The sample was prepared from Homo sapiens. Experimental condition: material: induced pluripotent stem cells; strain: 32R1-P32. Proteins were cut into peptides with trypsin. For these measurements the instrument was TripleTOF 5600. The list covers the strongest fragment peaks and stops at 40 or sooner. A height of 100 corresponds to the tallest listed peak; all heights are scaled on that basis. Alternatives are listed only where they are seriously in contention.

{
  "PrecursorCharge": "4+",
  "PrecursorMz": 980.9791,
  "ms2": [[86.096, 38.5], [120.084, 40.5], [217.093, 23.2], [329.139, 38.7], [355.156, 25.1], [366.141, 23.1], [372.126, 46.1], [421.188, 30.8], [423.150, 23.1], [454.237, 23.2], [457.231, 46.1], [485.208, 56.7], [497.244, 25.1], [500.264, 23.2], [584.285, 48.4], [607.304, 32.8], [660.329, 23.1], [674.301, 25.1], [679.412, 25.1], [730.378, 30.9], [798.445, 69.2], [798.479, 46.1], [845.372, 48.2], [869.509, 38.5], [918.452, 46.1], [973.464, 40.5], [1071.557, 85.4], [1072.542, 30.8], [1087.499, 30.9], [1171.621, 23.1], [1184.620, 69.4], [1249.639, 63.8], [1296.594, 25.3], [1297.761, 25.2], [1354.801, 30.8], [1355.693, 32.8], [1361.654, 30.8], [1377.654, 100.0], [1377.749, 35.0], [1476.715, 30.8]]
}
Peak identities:
- 1071.56: y10
- 1184.62: y11
- 798.45: y7
- 918.45: b8
- 120.08: immonium F
- 86.10: immonium L/I
- 869.51: y8
- 1296.59: b11
- 454.24: int PINE
Rank 1: AMC(cam)TDLLLAC(cam)FIC(cam)PAVVNPEQYGIISDAPINEVAR (tentative)
Measured neutral mass: 3919.887 Da